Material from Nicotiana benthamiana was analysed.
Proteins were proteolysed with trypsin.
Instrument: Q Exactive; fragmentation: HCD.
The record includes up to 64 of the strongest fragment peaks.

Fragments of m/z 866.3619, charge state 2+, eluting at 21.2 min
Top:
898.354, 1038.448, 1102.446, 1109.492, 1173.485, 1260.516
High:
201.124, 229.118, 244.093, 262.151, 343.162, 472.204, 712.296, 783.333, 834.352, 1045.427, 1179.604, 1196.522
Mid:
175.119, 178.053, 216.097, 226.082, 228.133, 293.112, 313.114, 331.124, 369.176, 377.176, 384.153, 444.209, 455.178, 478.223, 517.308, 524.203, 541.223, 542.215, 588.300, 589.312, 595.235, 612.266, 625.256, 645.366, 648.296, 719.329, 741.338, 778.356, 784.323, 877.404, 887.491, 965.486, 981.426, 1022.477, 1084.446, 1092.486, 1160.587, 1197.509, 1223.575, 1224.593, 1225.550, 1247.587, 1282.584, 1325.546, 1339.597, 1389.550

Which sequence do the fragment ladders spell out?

Since the precursor at m/z 866.3619 has charge 2+, its neutral mass is 1730.709 Da.

Series: y; read from: C-terminus; start: water plus a proton (19.018):
y1 175.119: +156.101 = R
y2 262.151: +87.032 = S
y3 377.176: +115.025 = D
y4 478.223: +101.047 = T
y5 625.256: +147.033 = M(+15.99)
y6 712.296: +87.040 = S
y7 783.333: +71.037 = A
y8 898.354: +115.021 = D
y9 1045.427: +147.073 = F
y10 1102.446: +57.019 = G
y11 1173.485: +71.039 = A
y12 1260.516: +87.031 = S
y13 1389.550: +129.034 = E
From the last y ion up to MH+: 342.17 = possibly R + W (order not shown)

Beginning at a proton (1.007), read the b ions from the N-terminus:
b2 229.118: +228.111 = possibly D + L/I, or E + V, or M + P (order not shown)
b3 343.162: +114.044 = N
b4 472.204: +129.042 = E
b? 834.352: +362.148 = a gap (residues unknown)

From these steps alone: <228.111>NESAGFDASM(+15.99)TDSR.

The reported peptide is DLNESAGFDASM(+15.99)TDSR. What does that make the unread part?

- DL: calculated 228.111, observed 228.111
Its calculated mass is 1730.705 Da, and the precursor gives 1730.709.

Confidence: near certain, 99%
Fragment assignments: 1102.446 = y10, 1260.516 = y12, 1038.448 = y10-CH4SO, 1173.485 = y11, 898.354 = y8, 1109.492 = y11-CH4SO, 201.124 = a2, 244.093 = internal-NE, 262.151 = y2, 1196.522 = y12-CH4SO, 783.333 = y7, 229.118 = b2, 343.162 = b3, 472.204 = b4, 712.296 = y6, 1045.427 = y9, 834.352 = b8, 313.114 = internal-NES-H2O, 226.082 = internal-NE-H2O, 719.329 = y7-CH4SO, 478.223 = y4, 1389.550 = y13, 981.426 = y9-CH4SO, 175.119 = y1, 612.266 = b6-H2O, 331.124 = internal-NES, 541.223 = b5-H2O, 648.296 = y6-CH4SO, 216.097 = internal-SAG, 377.176 = y3, 455.178 = b4-NH3, 228.133 = internal-LN, 625.256 = y5, 444.209 = a4, 542.215 = b5-NH3, 1084.446 = y10-H2O